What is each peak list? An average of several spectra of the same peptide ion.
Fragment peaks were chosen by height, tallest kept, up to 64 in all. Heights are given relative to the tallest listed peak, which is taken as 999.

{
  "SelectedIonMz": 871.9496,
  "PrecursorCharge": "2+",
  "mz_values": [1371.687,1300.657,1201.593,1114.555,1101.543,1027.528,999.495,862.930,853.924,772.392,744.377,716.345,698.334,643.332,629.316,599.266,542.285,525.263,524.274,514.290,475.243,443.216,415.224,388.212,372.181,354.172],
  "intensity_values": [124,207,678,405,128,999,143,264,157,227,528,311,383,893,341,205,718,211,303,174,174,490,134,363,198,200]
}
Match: AQTAAVSSPSVTPASPSGK, almost certain
Modifications: none
Explained intensity: 95%
Bonds covered: 10 of 18
Residues whose order the peaks leave open: A1-Q2, T3-A4, P9-V11, P13-A14, P16-K19
Matched peaks:
1027.528,y11
643.332,y7
542.285,b6
1201.593,y13
744.377,y8
443.216,b5
1114.555,y12
698.334,b8-H2O
388.212,y4
629.316,b7
716.345,b8
524.274,b6-H2O
862.930,prec-H2O++
772.392,y17++
525.263,b6-NH3
1300.657,y14
354.172,b4-H2O
372.181,b4
475.243,y5
514.290,a6
999.495,b11
415.224,a5
1371.687,y15

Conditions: The sample was obtained from Zea mays. Frag. method: CID.